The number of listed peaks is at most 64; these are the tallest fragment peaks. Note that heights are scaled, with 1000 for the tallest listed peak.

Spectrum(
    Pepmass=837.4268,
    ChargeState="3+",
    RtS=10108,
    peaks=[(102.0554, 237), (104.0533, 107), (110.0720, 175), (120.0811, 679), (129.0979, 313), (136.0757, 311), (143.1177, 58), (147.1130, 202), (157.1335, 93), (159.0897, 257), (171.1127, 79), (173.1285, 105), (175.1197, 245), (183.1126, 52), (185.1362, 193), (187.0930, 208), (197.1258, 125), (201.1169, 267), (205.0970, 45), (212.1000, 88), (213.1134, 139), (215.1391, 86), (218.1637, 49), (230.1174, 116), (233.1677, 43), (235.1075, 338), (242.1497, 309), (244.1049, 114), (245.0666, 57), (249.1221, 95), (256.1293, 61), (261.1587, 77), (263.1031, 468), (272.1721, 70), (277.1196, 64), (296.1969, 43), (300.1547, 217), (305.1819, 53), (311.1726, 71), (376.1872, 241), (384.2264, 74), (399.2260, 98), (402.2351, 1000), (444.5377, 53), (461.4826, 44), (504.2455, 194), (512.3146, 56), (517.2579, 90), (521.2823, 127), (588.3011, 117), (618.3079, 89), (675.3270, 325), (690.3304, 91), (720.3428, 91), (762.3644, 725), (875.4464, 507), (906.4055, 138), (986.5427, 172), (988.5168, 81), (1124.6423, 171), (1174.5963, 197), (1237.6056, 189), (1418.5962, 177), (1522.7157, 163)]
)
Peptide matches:
#1 DFIQIFTDKEVGEILSSADPSAK - 99%
Mods: none; Elemental formula: C112H176N26O39; Calculated mass: 2509.2588 Da
Interpreted peaks:
147.1130	y1+
305.1819	y3+
402.2351	y4+
517.2579	y5+
588.3011	y6+
675.3270	y7+
762.3644	y8+
875.4464	y9+
1174.5963	y12+
263.1031	b2+
376.1872	b3+
504.2455	b4+
1237.6056	b10+
384.2264	y4-H2O+
235.1075	a2+
242.1497	internal IQ
249.1221	internal FT
256.1293	internal PSA
261.1587	internal FI
300.1547	internal GEI
399.2260	internal VGEI
102.0554	imm(E)
120.0811	imm(F)

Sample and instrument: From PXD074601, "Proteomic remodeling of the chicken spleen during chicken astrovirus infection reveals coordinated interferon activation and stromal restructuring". Source organism: Gallus gallus. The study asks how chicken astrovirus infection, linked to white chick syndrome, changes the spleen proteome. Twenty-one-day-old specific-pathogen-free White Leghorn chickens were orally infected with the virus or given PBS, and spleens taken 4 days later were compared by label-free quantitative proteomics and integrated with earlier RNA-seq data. Sample conditions: strain: specific-pathogen-free White Leghorn; material: spleen; time: 4 days post-infection. Protease: trypsin. The spectra were recorded on Q Exactive.